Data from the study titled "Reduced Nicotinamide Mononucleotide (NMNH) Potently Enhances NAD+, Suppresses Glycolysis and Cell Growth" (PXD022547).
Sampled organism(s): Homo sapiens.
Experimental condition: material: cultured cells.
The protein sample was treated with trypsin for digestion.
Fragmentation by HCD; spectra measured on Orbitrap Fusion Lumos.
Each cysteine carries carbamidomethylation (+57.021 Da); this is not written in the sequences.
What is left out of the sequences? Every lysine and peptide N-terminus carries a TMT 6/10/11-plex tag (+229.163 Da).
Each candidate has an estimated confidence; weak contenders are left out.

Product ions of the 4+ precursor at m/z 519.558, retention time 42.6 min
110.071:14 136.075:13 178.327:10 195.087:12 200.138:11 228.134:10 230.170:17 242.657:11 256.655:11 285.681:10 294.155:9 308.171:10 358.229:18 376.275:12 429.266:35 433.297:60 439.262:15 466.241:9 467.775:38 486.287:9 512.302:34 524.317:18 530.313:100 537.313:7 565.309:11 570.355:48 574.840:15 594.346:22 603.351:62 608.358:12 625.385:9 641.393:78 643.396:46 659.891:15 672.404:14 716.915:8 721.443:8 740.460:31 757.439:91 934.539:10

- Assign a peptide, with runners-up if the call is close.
  QATINIGTIGHVAHGK
Estimated probability: 0.99
Runners-up: -

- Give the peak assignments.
  110.071 (H immonium), 195.087 (int GH), 200.138 (int IN-CO), 228.134 (int IN), 230.170 (intact tag), 285.681 (y3++), 294.155 (int GHV), 308.171 (int IGH), 358.229 (b1), 376.275 (y1), 429.266 (b2), 433.297 (y2), 439.262 (y6++), 467.775 (y7++), 512.302 (b3-H2O), 524.317 (y8++), 530.313 (b3), 570.355 (y3), 574.840 (y9++), 594.346 (y10-H2O++), 603.351 (y10++), 625.385 (b4-H2O), 641.393 (y4), 643.396 (b4), 659.891 (y11++), 716.915 (y12++), 740.460 (y5), 757.439 (b5), 934.539 (y7)

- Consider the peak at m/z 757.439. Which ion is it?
  m/z 757.439 is b5: the first 5 residues (QATIN), charge 1+.

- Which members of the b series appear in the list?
  b1, b2, b3, b4 and b5.